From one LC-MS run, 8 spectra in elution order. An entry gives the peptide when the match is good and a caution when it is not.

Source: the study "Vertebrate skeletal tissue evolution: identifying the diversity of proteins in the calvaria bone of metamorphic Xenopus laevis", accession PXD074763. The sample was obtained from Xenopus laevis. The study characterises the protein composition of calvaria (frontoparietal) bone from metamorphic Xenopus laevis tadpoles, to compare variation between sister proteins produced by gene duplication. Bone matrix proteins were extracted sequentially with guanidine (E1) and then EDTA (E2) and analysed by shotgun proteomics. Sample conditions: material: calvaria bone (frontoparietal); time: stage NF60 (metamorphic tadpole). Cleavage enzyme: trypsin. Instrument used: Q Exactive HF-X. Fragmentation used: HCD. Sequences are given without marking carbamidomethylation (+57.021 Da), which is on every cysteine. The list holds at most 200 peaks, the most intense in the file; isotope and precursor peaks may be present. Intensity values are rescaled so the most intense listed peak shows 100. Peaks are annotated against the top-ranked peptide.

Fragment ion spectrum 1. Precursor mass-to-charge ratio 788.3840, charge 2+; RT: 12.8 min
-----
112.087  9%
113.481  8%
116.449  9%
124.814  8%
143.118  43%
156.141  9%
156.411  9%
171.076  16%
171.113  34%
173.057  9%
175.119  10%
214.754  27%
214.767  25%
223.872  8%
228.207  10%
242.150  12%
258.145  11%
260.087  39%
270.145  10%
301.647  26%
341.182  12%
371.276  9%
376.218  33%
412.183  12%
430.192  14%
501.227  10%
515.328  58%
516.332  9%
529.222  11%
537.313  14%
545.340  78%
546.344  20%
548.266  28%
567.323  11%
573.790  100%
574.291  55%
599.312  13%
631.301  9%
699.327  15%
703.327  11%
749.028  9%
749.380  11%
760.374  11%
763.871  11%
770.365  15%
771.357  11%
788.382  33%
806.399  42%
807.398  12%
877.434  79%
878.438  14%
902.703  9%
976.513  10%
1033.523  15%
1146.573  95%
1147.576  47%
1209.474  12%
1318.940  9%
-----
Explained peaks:
mz,ion
376.22,y_4
548.27,y_6
877.43,y_10
1033.52,y_12
1146.57,y_13
573.79,y_13²⁺
631.30,y_14²⁺
703.33,y_16²⁺
171.11,b_2
258.15,b_3
430.19,b_5
699.33,b_8
412.18,b_5-H2O
143.12,a_2
788.38,prec²⁺
171.08,P(+15.99)G internal
173.06,GD internal
260.09,SGD internal
270.15,P(+15.99)GV internal
574.29,y_13²⁺ M+1
878.44,y_10 M+1
1147.58,y_13 M+1
Assignment: GLSGDP(+15.99)GVSGGKGDTGAK
Match confidence: moderate
Observed mass: 1574.753 Da

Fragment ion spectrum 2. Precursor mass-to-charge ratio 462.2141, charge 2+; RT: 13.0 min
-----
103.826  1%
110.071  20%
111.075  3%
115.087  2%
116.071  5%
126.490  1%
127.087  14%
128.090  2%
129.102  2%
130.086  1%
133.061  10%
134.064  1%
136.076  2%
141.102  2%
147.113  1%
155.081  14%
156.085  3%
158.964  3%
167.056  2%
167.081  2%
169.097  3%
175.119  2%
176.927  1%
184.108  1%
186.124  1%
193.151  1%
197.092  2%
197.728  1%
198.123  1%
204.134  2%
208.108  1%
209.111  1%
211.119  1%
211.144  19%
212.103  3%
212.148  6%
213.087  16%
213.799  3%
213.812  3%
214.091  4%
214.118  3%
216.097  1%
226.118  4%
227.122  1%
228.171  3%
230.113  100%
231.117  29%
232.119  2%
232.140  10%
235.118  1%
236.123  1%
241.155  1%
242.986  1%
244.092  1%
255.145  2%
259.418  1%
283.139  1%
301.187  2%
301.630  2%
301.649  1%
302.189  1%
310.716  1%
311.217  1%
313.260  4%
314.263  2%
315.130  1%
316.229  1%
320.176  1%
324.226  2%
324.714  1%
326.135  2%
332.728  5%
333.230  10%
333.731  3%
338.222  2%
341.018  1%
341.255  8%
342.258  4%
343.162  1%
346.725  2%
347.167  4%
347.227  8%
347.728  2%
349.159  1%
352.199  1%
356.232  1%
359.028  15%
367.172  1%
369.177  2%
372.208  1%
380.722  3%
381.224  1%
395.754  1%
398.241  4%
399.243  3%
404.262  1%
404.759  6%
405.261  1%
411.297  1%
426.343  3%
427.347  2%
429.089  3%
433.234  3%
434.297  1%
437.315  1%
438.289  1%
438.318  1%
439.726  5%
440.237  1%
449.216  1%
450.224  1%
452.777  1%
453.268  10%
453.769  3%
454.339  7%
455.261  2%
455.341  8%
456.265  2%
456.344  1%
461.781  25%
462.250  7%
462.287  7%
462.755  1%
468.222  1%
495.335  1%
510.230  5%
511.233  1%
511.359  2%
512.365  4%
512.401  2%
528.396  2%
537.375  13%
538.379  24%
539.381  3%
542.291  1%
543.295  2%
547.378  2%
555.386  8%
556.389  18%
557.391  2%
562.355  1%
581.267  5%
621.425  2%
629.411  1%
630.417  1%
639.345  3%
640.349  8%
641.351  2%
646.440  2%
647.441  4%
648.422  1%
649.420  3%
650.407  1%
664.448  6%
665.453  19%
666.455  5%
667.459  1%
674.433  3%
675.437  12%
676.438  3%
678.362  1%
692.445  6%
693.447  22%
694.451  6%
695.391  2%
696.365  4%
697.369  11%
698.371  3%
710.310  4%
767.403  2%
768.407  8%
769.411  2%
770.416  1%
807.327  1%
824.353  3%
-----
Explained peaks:
mz,ion
175.12,y_1
232.14,y_2
347.17,y_3
510.23,y_4
581.27,y_5
710.31,y_6
824.35,y_7
214.12,b_2
343.16,b_3
807.33,y_7-NH3
197.09,b_2-NH3
326.14,b_3-NH3
186.12,a_2
136.08,imm(Y)
511.23,y_4 M+1
Assignment: VNEAYN(+0.98)GR
Match confidence: high
Mods: deamidation on N6
Precursor mass error: -0.9 ppm
Intensity explained: 6%
Observed mass: 922.414 Da

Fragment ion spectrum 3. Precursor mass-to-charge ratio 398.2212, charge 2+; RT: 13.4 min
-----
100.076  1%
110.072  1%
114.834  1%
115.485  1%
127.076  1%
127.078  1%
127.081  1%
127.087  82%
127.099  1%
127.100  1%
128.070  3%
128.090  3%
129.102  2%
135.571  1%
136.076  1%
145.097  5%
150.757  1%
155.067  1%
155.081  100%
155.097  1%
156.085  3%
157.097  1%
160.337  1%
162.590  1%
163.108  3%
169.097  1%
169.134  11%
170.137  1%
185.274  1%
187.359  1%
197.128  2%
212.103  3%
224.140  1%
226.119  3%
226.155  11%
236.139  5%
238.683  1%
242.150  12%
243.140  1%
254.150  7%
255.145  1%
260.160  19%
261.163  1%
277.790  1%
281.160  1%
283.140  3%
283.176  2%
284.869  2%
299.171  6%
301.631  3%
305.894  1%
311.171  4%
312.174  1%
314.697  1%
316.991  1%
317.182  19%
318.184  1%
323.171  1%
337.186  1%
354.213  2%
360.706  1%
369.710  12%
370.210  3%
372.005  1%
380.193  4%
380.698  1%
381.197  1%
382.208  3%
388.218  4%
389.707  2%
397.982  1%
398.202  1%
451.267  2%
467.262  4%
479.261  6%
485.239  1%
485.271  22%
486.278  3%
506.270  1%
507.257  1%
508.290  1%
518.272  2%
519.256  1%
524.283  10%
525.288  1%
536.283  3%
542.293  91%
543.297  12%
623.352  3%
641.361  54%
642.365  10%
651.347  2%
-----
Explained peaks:
mz,ion
260.16,y_2
317.18,y_3
388.22,y_4
485.27,y_5
243.14,y_5²⁺
542.29,y_6
641.36,y_7
369.71,y_8²⁺
155.08,b_2
254.15,b_3
311.17,b_4
479.26,b_6
536.28,b_7
129.10,y_1-H2O
242.15,y_2-H2O
299.17,y_3-H2O
370.21,y_4-H2O
236.14,b_3-H2O
518.27,b_7-H2O
127.09,a_2
226.16,a_3
283.18,a_4
451.27,a_6
508.29,a_7
389.71,prec-NH3²⁺
157.10,VG internal
169.10,PA internal
169.13,PV-CO internal
197.13,PV internal
226.12,GPA internal
283.14,GPAG internal
156.09,b_2 M+1
170.14,PV-CO internal M+1
261.16,y_2 M+1
312.17,b_4 M+1
318.18,y_3 M+1
486.28,y_5 M+1
543.30,y_6 M+1
642.37,y_7 M+1
Assignment: GPVGPAGP(+15.99)K
Match confidence: moderate
Observed mass: 794.428 Da

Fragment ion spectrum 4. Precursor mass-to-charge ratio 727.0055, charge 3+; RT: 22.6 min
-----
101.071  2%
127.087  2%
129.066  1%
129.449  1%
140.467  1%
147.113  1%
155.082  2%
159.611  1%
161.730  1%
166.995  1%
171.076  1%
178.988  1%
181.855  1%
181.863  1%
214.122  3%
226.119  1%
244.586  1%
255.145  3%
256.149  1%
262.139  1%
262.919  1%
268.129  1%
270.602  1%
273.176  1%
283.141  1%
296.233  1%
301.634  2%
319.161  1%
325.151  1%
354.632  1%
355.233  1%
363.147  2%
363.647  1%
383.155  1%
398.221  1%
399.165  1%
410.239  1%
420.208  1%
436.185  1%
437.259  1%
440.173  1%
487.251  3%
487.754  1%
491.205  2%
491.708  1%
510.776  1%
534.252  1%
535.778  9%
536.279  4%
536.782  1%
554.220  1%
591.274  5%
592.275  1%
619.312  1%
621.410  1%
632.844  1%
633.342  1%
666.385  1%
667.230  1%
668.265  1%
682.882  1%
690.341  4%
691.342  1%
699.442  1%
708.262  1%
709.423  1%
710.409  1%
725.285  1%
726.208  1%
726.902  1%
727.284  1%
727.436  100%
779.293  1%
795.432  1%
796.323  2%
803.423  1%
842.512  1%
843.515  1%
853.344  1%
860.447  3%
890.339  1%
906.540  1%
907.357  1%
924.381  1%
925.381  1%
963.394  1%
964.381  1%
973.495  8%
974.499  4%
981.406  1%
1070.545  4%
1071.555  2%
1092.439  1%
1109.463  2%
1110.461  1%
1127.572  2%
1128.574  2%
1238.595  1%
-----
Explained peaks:
mz,ion
147.11,y_1
262.14,y_2
319.16,y_3
420.21,y_4
534.25,y_5
591.27,y_6
690.34,y_7
803.42,y_8
860.45,y_9
973.50,y_10
487.25,y_10²⁺
1070.55,y_11
535.78,y_11²⁺
1127.57,y_12
129.07,b_2
226.12,b_3
283.14,b_4
796.32,b_9
853.34,b_10
924.38,b_11
1109.46,b_13
1238.60,y_13-NH3
619.31,y_13-H2O²⁺
779.29,b_9-NH3
907.36,b_11-NH3
1092.44,b_13-NH3
101.07,a_2
255.15,a_4
127.09,PG-CO internal
155.08,PG internal
171.08,GP(+15.99) internal
268.13,PGP(+15.99) internal
325.15,GPP(+15.99)G internal
383.16,PGP(+15.99)D internal
554.22,PGP(+15.99)DGN internal
487.75,y_10²⁺ M+1
536.28,y_11²⁺ M+1
536.78,y_11²⁺ M+2
592.28,y_6 M+1
691.34,y_7 M+1
925.38,b_11 M+1
974.50,y_10 M+1
1071.56,y_11 M+1
1110.46,b_13 M+1
1128.57,y_12 M+1
Assignment: GAPGP(+15.99)DGNNGAQGPP(+15.99)GLVGNTGDK
Match confidence: low
Competing matches: GAP(+15.99)GPDGNNGAQGPP(+15.99)GLVGNTGDK - very low
Too few site-determining ions to place the modification firmly.
Observed mass: 2177.995 Da

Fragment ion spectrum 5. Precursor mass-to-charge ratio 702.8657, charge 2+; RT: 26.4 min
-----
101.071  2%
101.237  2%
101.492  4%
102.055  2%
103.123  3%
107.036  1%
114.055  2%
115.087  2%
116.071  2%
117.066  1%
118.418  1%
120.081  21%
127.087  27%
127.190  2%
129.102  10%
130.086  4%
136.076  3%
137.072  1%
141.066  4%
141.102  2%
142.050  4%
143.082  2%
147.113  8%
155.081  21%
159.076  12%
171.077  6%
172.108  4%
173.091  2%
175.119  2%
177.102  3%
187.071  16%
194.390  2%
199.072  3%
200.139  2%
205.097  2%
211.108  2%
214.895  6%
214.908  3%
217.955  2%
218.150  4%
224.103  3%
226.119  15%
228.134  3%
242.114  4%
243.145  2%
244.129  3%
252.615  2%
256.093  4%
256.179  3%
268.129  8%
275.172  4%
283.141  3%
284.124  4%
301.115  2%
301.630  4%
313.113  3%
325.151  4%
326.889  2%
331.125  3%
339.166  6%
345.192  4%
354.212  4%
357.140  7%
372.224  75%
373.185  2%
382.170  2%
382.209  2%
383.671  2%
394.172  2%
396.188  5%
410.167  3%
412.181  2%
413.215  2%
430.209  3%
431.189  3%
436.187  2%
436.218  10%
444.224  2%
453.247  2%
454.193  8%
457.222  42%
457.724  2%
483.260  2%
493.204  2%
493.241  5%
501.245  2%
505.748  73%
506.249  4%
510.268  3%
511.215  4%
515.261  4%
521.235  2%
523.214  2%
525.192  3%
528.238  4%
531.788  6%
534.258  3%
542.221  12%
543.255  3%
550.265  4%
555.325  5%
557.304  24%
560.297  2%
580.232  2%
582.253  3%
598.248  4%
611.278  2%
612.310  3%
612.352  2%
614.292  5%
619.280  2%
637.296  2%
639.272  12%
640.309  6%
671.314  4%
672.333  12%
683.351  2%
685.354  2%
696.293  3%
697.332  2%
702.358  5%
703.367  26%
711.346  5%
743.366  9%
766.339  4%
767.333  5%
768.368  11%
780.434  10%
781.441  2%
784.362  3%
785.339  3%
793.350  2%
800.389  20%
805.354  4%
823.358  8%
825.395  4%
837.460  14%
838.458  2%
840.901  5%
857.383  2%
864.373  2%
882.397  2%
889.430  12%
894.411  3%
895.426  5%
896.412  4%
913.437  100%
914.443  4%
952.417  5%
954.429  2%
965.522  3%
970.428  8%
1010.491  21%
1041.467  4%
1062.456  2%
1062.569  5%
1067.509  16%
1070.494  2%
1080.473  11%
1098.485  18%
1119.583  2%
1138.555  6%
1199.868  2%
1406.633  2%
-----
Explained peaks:
mz,ion
175.12,y_1
555.33,y_5
612.35,y_6
780.43,y_8
837.46,y_9
965.52,y_10
483.26,y_10²⁺
1062.57,y_11
531.79,y_11²⁺
1119.58,y_12
560.30,y_12²⁺
382.21,y_8-NH3²⁺
268.13,b_3-H2O
325.15,b_4-H2O
550.27,b_6-H2O
101.07,imm(Q)
781.44,y_8 M+1
838.46,y_9 M+1
Assignment: GDIGPQGPAGPP(+15.99)GLR
Match confidence: very low
Observed mass: 1403.717 Da

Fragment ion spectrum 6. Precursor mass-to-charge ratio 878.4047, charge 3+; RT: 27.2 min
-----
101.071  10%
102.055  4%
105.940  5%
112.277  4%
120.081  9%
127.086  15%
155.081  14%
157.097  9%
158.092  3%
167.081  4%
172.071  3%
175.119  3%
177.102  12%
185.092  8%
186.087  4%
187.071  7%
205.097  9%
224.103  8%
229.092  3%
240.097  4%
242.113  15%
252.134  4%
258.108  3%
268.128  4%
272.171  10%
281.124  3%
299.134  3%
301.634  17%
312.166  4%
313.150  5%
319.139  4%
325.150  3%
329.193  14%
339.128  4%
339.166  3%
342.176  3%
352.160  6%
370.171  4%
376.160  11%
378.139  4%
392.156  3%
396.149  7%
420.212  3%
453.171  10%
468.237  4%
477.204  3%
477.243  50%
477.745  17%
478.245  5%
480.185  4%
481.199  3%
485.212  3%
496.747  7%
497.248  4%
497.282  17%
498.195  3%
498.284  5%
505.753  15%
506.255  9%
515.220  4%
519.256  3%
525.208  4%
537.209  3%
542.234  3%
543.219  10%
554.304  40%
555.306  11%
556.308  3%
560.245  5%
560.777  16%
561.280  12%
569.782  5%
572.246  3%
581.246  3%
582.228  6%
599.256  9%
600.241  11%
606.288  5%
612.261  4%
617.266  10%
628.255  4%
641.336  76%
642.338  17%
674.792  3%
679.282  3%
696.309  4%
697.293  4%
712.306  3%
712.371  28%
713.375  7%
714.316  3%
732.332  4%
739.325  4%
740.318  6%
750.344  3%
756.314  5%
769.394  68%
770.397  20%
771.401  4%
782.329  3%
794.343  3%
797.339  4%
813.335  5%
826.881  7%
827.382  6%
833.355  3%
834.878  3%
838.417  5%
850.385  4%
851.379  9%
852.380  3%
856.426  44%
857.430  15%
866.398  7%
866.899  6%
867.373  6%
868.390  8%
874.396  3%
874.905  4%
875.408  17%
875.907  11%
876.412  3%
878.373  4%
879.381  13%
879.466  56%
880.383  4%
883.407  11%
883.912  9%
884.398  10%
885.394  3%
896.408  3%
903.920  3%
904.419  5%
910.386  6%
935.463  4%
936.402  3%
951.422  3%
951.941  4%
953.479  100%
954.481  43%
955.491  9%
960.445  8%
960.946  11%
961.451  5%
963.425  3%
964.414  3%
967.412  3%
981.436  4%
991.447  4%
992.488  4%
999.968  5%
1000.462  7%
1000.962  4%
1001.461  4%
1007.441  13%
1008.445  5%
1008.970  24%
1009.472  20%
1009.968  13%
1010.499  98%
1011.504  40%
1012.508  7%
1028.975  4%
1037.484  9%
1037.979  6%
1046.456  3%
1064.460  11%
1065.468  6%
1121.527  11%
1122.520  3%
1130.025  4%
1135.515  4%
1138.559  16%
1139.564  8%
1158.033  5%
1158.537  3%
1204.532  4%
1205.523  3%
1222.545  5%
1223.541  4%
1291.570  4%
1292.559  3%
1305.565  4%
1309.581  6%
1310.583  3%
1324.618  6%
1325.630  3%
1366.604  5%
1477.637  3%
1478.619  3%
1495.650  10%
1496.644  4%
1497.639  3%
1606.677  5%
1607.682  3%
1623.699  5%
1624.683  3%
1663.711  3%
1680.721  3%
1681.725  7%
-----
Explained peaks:
mz,ion
175.12,y_1
272.17,y_2
329.19,y_3
497.28,y_5
554.30,y_6
641.34,y_7
712.37,y_8
769.39,y_9
856.43,y_10
953.48,y_11
477.24,y_11²⁺
1010.50,y_12
505.75,y_12²⁺
1138.56,y_13
569.78,y_13²⁺
1324.62,y_15
826.88,y_19²⁺
875.41,y_20²⁺
903.92,y_21²⁺
960.45,y_22²⁺
1008.97,y_23²⁺
1037.48,y_24²⁺
1158.03,y_27²⁺
205.10,b_2
319.14,b_3
376.16,b_4
560.25,b_6
617.27,b_7
714.32,b_8
981.44,b_11
1135.52,b_13
1222.55,b_14
1309.58,b_15
1366.60,b_16
1495.65,b_17
1623.70,b_18
1680.72,b_19
158.09,y_1-NH3
312.17,y_3-NH3
838.42,y_10-H2O
935.46,y_11-H2O
468.24,y_11-H2O²⁺
992.49,y_12-H2O
496.75,y_12-H2O²⁺
1121.53,y_13-NH3
560.78,y_13-H2O²⁺
866.40,y_20-H2O²⁺
999.97,y_23-H2O²⁺
1000.46,y_23-NH3²⁺
1028.98,y_24-NH3²⁺
542.23,b_6-H2O
543.22,b_6-NH3
599.26,b_7-H2O
600.24,b_7-NH3
696.31,b_8-H2O
697.29,b_8-NH3
963.43,b_11-H2O
964.41,b_11-NH3
1204.53,b_14-H2O
1291.57,b_15-H2O
1477.64,b_17-H2O
1478.62,b_17-NH3
1606.68,b_18-NH3
177.10,a_2
127.09,GP-CO internal
155.08,GP internal
157.10,PS-CO internal
167.08,PS-H2O internal
172.07,NG internal
185.09,PS internal
186.09,QG internal
187.07,GE internal
224.10,GPS-H2O internal
240.10,EQ-H2O internal
242.11,GPS internal
252.13,GPP internal
258.11,EQ internal
268.13,GPP(+15.99) internal
299.13,GPSG internal
313.15,PSGA internal
325.15,GPP(+15.99)G internal
339.17,PSGP internal
370.17,QGPS internal
519.26,PP(+15.99)GPPG internal
101.07,imm(Q)
102.06,imm(E)
120.08,imm(F)
477.75,y_11²⁺ M+1
478.25,y_11²⁺ M+2
497.25,y_12-H2O²⁺ M+1
498.28,y_5 M+1
506.26,y_12²⁺ M+1
555.31,y_6 M+1
556.31,y_6 M+2
561.28,y_13-H2O²⁺ M+1
642.34,y_7 M+1
713.38,y_8 M+1
770.40,y_9 M+1
771.40,y_9 M+2
827.38,y_19²⁺ M+1
857.43,y_10 M+1
866.90,y_20-H2O²⁺ M+1
875.91,y_20²⁺ M+1
876.41,y_20²⁺ M+2
904.42,y_21²⁺ M+1
954.48,y_11 M+1
955.49,y_11 M+2
960.95,y_22²⁺ M+1
961.45,y_22²⁺ M+2
1000.96,y_23-NH3²⁺ M+1
1001.46,y_23-NH3²⁺ M+2
1009.47,y_23²⁺ M+1
1009.97,y_23²⁺ M+2
1011.50,y_12 M+1
1012.51,y_12 M+2
1037.98,y_24²⁺ M+1
1139.56,y_13 M+1
1158.54,y_27²⁺ M+1
1223.54,b_14 M+1
1310.58,b_15 M+1
1325.63,y_15 M+1
1496.64,b_17 M+1
1497.64,b_17 M+2
1607.68,b_18-NH3 M+1
Assignment: GFNGPSGPP(+15.99)GPPGSSGEQGPSGASGPAGPR
Match confidence: moderate
Observed mass: 2632.192 Da

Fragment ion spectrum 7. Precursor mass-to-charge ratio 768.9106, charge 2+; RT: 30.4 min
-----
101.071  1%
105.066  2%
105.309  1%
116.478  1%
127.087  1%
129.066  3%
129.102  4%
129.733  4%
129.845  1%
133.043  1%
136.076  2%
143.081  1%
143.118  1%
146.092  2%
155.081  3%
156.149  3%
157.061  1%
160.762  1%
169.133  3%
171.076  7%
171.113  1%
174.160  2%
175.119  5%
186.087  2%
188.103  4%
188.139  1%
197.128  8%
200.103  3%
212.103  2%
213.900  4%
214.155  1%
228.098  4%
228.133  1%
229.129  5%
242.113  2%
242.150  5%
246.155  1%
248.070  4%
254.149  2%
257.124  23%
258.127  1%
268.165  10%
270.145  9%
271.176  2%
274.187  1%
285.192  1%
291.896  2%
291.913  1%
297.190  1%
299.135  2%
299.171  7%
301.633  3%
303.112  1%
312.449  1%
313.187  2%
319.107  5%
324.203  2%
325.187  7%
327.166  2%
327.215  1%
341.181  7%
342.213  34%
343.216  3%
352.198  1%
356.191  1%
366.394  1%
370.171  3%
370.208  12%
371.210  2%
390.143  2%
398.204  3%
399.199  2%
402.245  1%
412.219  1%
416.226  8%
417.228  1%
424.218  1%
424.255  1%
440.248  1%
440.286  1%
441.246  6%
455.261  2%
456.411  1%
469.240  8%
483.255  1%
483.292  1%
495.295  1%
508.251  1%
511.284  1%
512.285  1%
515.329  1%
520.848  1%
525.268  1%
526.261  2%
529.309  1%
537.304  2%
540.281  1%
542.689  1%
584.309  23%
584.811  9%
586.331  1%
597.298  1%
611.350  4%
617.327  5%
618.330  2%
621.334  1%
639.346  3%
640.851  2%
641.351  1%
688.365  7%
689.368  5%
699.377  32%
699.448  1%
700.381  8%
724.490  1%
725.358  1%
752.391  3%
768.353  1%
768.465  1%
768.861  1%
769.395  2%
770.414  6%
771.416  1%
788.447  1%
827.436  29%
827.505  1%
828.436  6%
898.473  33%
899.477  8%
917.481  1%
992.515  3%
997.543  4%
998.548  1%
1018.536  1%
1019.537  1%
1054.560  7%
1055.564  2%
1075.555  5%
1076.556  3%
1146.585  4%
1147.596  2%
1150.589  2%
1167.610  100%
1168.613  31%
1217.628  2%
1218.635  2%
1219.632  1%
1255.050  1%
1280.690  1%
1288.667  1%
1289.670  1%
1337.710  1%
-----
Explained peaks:
mz,ion
175.12,y_1
246.16,y_2
416.23,y_4
529.31,y_5
586.33,y_6
699.38,y_7
827.44,y_9
898.47,y_10
997.54,y_11
1054.56,y_12
1167.61,y_13
584.31,y_13²⁺
1280.69,y_14
640.85,y_14²⁺
1337.71,y_15
129.07,b_2
200.10,b_3
257.12,b_4
370.21,b_5
483.26,b_6
540.28,b_7
639.35,b_8
229.13,y_2-NH3
399.20,y_4-NH3
512.29,y_5-NH3
1150.59,y_13-NH3
352.20,b_5-H2O
621.33,b_8-H2O
101.07,a_2
342.21,a_5
455.26,a_6
611.35,a_8
143.08,AA internal
143.12,GL-CO internal
171.08,P(+15.99)G internal
171.11,GL internal
228.13,GVA internal
242.11,GAP(+15.99) internal
242.15,AGL internal
270.15,P(+15.99)GV internal
299.14,GAP(+15.99)G internal
299.17,VAGA internal
313.19,AAGL internal
341.18,GLP(+15.99)G internal
398.20,P(+15.99)GVAG internal
469.24,P(+15.99)GVAGA internal
525.27,P(+15.99)GLP(+15.99)GA internal
258.13,b_4 M+1
343.22,a_5 M+1
371.21,b_5 M+1
417.23,y_4 M+1
584.81,y_13²⁺ M+1
641.35,y_14²⁺ M+1
700.38,y_7 M+1
828.44,y_9 M+1
899.48,y_10 M+1
998.55,y_11 M+1
1055.56,y_12 M+1
1168.61,y_13 M+1
Assignment: GAAGLP(+15.99)GVAGAP(+15.99)GLP(+15.99)GAR
Match confidence: moderate
Observed mass: 1535.807 Da

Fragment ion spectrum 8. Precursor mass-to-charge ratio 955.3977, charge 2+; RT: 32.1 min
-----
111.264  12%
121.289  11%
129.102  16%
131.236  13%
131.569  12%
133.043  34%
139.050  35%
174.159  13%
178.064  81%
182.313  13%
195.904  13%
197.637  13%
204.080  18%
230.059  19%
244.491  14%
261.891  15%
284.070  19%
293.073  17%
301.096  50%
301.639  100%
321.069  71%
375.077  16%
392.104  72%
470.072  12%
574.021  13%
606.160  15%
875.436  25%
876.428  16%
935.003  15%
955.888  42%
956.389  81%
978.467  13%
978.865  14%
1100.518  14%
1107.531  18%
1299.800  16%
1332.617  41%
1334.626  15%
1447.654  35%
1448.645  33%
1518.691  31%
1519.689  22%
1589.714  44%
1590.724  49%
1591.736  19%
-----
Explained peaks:
mz,ion
978.47,y_9
1107.53,y_10
1332.62,y_12
1447.65,y_13
1518.69,y_14
1589.71,y_15
321.07,b_2
392.10,b_3
129.10,y_1-H2O
133.04,a_1
293.07,a_2
1519.69,y_14 M+1
1590.72,y_15 M+1
1591.74,y_15 M+2
Assignment: CCAADD(-18.01)KEACFAVEGPK
Match confidence: very low
Observed mass: 1908.781 Da